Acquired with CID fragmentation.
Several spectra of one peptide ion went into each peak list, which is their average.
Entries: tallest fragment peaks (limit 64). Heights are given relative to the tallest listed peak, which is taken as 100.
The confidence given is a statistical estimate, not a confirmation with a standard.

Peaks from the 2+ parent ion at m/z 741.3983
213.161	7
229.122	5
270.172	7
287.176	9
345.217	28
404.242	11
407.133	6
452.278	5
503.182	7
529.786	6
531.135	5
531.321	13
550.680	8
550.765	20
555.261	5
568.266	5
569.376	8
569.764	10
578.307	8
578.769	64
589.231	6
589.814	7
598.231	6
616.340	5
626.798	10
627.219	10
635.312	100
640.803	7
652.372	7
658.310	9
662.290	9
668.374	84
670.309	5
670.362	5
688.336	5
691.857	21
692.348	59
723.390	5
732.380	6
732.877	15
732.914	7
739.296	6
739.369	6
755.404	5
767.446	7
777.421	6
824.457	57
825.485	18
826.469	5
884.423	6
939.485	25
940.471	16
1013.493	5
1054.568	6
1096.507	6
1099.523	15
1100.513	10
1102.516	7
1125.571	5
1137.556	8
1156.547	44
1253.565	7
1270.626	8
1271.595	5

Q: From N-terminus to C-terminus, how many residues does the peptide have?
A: Residues: 14.

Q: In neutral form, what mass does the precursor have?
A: (m/z − 1.00728) × 2 = 1480.782 Da.

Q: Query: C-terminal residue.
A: It is arginine (R).

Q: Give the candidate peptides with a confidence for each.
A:
1. VLIGC(cam)DGVHSVVAR 0.99

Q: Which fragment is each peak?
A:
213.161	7 [b2]
229.122	5 [y2-NH3]
270.172	7 [int(VVA)]
287.176	9 [unknown]
345.217	28 [y3]
404.242	11 [unknown]
407.133	6 [unknown]
452.278	5 [unknown]
503.182	7 [unknown]
529.786	6 [unknown]
531.135	5 [unknown]
531.321	13 [y5]
550.680	8 [unknown]
550.765	20 [unknown]
555.261	5 [unknown]
568.266	5 [unknown]
569.376	8 [unknown]
569.764	10 [y11-H2O^2]
578.307	8 [unknown]
578.769	64 [y11^2]
589.231	6 [unknown]
589.814	7 [unknown]
598.231	6 [unknown]
616.340	5 [unknown]
626.798	10 [y12-NH3^2]
627.219	10 [unknown]
635.312	100 [y12^2]
640.803	7 [unknown]
652.372	7 [unknown]
658.310	9 [b6]
662.290	9 [unknown]
668.374	84 [y6]
670.309	5 [unknown]
670.362	5 [unknown]
688.336	5 [unknown]
691.857	21 [y13^2]
692.348	59 [unknown]
723.390	5 [unknown]
732.380	6 [precursor-H2O^2]
732.877	15 [precursor-NH3^2]
732.914	7 [unknown]
739.296	6 [unknown]
739.369	6 [unknown]
755.404	5 [unknown]
767.446	7 [y7]
777.421	6 [unknown]
824.457	57 [y8]
825.485	18 [unknown]
826.469	5 [unknown]
884.423	6 [unknown]
939.485	25 [y9]
940.471	16 [unknown]
1013.493	5 [unknown]
1054.568	6 [unknown]
1096.507	6 [unknown]
1099.523	15 [y10]
1100.513	10 [y10 M+1]
1102.516	7 [unknown]
1125.571	5 [unknown]
1137.556	8 [b11]
1156.547	44 [y11]
1253.565	7 [unknown]
1270.626	8 [unknown]
1271.595	5 [unknown]

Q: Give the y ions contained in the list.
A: y3, y5, y6, y7, y8, y9, y10, y11, y12 and y13.